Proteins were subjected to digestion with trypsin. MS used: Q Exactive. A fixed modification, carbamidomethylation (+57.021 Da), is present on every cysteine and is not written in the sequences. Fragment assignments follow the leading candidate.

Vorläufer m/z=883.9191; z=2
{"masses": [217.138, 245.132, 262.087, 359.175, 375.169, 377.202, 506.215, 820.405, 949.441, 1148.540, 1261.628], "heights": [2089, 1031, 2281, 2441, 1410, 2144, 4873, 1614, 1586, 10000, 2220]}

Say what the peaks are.
a2 217.138; b2 245.132; int NM[+15.9949] 262.087; b3 359.175; int LNM[+15.9949] 375.169; y3 377.202; b4 506.215; y7 820.405; y8 949.441; y10 1148.540; y11 1261.628

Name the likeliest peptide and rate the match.
MLNM[+15.9949]IAQEETNVTEK (fairly confident)